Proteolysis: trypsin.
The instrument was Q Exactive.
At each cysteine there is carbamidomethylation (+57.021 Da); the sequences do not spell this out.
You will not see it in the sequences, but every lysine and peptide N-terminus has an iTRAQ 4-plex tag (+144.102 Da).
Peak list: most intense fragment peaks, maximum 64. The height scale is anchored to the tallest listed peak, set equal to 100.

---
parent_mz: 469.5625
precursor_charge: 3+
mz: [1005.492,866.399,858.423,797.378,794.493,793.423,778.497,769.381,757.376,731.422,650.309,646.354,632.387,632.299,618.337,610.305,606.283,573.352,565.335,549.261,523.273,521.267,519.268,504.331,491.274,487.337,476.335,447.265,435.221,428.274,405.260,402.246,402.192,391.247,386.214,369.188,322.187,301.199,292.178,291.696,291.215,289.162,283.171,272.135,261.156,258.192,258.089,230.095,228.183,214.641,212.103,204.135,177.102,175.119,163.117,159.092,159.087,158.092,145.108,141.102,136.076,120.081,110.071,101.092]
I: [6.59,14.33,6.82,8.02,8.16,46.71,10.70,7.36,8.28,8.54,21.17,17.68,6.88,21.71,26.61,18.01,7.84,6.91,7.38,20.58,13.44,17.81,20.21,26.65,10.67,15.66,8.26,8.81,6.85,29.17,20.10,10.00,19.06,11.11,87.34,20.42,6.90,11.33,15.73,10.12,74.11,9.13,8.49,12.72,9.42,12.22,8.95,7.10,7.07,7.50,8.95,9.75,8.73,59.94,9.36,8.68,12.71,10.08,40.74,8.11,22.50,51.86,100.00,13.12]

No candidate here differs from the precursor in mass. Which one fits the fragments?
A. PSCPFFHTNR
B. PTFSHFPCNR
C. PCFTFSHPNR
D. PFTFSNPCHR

C.

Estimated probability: 99%
Fragment assignments: 110.071 -> imm(H); 120.081 -> imm(F); 145.108 -> tag ion; 158.092 -> y1-NH3; 175.119 -> y1; 212.103 -> PN internal; 272.135 -> y2-NH3; 289.162 -> y2; 369.188 -> y3-NH3; 386.214 -> y3; 402.192 -> b2; 521.267 -> a3; 523.273 -> y4; 549.261 -> b3; 610.305 -> y5; 632.299 -> b4-H2O; 650.309 -> b4; 757.376 -> y6; 769.381 -> a5; 797.378 -> b5; 858.423 -> y7; 866.399 -> b6-H2O; 1005.492 -> y8